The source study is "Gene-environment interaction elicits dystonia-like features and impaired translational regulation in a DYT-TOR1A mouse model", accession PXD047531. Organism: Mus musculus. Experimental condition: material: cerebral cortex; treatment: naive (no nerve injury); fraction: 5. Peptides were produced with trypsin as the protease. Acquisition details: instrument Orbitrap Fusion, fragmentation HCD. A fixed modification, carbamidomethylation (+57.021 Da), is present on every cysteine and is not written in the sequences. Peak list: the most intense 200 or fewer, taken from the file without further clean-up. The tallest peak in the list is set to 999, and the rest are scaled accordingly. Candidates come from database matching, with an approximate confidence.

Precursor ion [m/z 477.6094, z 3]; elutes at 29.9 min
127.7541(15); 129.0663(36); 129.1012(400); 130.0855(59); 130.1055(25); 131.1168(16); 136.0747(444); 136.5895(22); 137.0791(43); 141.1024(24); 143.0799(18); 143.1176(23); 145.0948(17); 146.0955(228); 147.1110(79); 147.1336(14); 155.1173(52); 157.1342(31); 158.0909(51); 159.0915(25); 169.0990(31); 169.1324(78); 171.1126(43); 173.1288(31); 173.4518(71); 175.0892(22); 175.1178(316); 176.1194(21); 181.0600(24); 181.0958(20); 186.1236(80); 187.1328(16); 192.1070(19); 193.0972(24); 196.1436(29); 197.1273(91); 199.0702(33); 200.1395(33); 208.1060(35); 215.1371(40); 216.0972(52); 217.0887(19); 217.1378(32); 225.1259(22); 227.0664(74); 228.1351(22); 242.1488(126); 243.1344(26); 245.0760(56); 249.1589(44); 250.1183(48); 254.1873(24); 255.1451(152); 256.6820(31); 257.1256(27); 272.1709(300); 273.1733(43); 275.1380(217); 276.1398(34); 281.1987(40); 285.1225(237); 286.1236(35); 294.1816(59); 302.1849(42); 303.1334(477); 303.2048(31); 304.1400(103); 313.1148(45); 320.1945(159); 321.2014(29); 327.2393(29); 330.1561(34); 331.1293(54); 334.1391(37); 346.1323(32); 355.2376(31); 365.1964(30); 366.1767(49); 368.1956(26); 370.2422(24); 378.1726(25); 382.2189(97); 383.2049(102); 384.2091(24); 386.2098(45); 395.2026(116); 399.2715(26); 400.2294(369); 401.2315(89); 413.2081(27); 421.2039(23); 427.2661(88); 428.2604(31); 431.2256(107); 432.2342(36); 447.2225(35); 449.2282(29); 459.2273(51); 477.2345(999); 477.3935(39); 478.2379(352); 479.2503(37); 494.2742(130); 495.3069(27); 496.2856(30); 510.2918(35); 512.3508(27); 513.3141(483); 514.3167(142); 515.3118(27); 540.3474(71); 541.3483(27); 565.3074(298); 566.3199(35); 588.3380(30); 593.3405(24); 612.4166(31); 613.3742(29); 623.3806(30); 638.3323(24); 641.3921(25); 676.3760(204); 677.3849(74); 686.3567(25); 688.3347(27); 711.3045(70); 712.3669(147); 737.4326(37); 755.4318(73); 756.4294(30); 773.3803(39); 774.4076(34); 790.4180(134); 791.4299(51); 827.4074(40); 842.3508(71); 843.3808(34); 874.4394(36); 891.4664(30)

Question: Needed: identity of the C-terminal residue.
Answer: Arginine, symbol R.

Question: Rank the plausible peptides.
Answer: GKLGALTNYLQPR, probability 99%

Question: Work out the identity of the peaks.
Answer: 136.0747 -> immonium Y | 136.5895 -> y2²⁺ | 137.0791 -> immonium Y M+1 | 141.1024 -> b3-H2O²⁺ | 158.0909 -> y1-NH3 | 169.0990 -> b2-NH3 | 175.1178 -> y1 | 176.1194 -> y1 M+1 | 186.1236 -> b2 | 192.1070 -> y3-NH3²⁺ | 242.1488 -> int. LGA | 255.1451 -> y2-NH3 | 272.1709 -> y2 | 273.1733 -> y2 M+1 | 281.1987 -> b3-H2O | 370.2422 -> int. KLGA | 382.2189 -> y3-H2O | 383.2049 -> y3-NH3 | 384.2091 -> y3-NH3 M+1 | 399.2715 -> a5 | 400.2294 -> y3 | 401.2315 -> y3 M+1 | 427.2661 -> b5 | 496.2856 -> y4-NH3 | 512.3508 -> a6 | 513.3141 -> y4 | 514.3167 -> y4 M+1 | 540.3474 -> b6 | 541.3483 -> b6 M+1 | 623.3806 -> b7-H2O | 641.3921 -> b7 | 676.3760 -> y5 | 677.3849 -> y5 M+1 | 737.4326 -> b8-H2O | 755.4318 -> b8 | 756.4294 -> b8 M+1 | 790.4180 -> y6 | 874.4394 -> y7-NH3 | 891.4664 -> y7

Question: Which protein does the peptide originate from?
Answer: Transport and Golgi organization 2 homolog (Tango2, P54797), residues 68 to 80.